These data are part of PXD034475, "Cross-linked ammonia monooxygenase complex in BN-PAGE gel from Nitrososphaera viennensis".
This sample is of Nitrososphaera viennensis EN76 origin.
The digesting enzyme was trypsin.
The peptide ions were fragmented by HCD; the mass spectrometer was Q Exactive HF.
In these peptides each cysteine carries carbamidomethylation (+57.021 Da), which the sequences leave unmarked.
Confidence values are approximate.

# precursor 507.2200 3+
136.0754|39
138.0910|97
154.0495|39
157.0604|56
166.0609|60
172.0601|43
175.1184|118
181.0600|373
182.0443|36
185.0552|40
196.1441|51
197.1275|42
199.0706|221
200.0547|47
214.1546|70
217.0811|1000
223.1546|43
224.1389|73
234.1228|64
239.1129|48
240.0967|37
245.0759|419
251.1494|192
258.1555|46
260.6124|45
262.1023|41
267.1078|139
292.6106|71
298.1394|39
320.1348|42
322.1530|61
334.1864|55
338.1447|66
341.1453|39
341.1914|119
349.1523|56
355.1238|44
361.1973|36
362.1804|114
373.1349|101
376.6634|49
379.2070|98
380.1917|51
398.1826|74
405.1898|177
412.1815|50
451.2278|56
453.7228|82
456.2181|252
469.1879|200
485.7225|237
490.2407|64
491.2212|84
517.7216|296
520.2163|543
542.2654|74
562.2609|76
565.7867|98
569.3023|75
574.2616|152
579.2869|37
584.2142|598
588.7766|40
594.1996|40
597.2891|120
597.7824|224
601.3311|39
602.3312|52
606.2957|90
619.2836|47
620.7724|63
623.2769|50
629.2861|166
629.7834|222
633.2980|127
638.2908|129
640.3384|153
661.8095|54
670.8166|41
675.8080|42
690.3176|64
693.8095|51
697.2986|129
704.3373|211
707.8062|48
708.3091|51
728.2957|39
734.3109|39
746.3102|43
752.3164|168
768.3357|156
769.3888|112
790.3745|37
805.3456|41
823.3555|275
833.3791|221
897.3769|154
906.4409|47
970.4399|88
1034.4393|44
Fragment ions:
a_2: 217.08
y_4: 584.21
y_4-CH4SO: 520.22
b_2: 245.08
y_8++: 517.72
b_7: 823.36
y_8-CH4SO++: 485.72
y_10-NH3++: 629.78
y_7-CH4SO: 833.38
y_6-CH4SO: 704.34
y_3: 469.19
int LH: 251.15
y_3-CH4SO: 405.19
b_6: 752.32
y_10-H2O++: 629.29
y_6: 768.34
y_7: 897.38
y_9++: 574.26
int HE: 267.11
y_10++: 638.29
y_5: 697.30
y_5-CH4SO: 633.30
y_1: 175.12
int LHE-H2O: 362.18
b_3: 373.13
int QLH: 379.21
y_10-CH4SO++: 606.30
y_8-CH4SO: 970.44
y_9-CH4SO++: 542.27
y_4++: 292.61
int HEA: 338.14
y_2: 322.15
y_5++: 349.15
int LHEA: 451.23
int LHE: 380.19
y_11-H2O++: 693.81
b_7++: 412.18
b_5: 623.28
b_6++: 376.66
int HE-CO: 239.11
y_2-CH4SO: 258.16
y_4-CH4SO++: 260.61
b_3-H2O: 355.12
y_8: 1034.44
int LH-CO: 223.15
int HEA-H2O: 320.13
b_7-H2O: 805.35
b_6-H2O: 734.31
Putative IDs:
1) DEQLHEAIDM[+15.9949]M[+15.9949]R, 0.99
Mods: oxidation on M10 and oxidation on M11
Precursor mass error: -4.0 ppm
Share of listed intensity explained: 66%
Species: Nitrososphaera viennensis
Precursor neutral mass: 1518.638 Da
Order not fixed by the main ion series: D1-E2